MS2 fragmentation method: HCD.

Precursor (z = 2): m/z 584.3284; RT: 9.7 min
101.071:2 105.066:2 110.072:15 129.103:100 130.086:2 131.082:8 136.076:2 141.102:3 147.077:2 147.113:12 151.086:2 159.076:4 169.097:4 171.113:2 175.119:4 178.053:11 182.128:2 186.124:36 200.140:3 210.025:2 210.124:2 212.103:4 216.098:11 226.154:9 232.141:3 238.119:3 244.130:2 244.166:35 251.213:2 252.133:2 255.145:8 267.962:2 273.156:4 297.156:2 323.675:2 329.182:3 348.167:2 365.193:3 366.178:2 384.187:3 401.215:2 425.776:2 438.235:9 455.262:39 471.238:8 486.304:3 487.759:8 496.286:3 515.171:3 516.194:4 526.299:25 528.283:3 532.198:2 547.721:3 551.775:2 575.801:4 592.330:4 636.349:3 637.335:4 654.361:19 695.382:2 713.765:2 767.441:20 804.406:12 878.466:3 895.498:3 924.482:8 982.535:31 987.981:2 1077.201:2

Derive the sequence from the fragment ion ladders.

Given a precursor m/z of 584.3284 and a charge of 2+, the neutral mass equals 1166.642 Da.

y ladder, read from the C-terminal end, beginning with water plus a proton (19.018):
y1 147.113: +128.095 = K
y2 244.166: +97.053 = P
y4 455.262: +211.096 = possibly N + P (order not shown)
y5 526.299: +71.037 = A
y6 654.361: +128.062 = Q
y7 767.441: +113.080 = L/I
y8 895.498: +128.057 = Q
y9 982.535: +87.037 = S
What remains between the final y ion and the whole peptide (MH+)? 185.11 = possibly G + K (order not shown)

b series read N-terminus first; origin at a proton (1.007):
b2 186.124: +185.117 = possibly G + K (order not shown)
b3 273.156: +87.032 = S
b4 401.215: +128.059 = Q

Combined: {185.117}SQLQA{211.096}PK. These steps give only the mass of each gap. Mass does not tell L from I, so L stands for either.

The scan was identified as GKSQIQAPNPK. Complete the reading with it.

Gap 185.117 -> GK (185.116)
Gap 211.096 -> PN (211.096)
Total: 1166.641 Da calculated, 1166.642 Da from the precursor.

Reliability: high, 99%
Identified fragments: {"147.113": "y1", "244.166": "y2", "455.262": "y4", "526.299": "y5", "654.361": "y6", "767.441": "y7", "895.498": "y8", "982.535": "y9", "186.124": "b2", "273.156": "b3", "401.215": "b4", "129.103": "y1-H2O", "130.086": "y1-NH3", "226.154": "y2-H2O", "438.235": "y4-NH3", "637.335": "y6-NH3", "169.097": "b2-NH3", "255.145": "b3-H2O", "384.187": "b4-NH3", "496.286": "b5-H2O", "695.382": "b7-H2O", "212.103": "int. PN", "216.098": "int. SQ", "297.156": "int. QAP", "329.182": "int. SQI", "101.071": "imm(Q)"}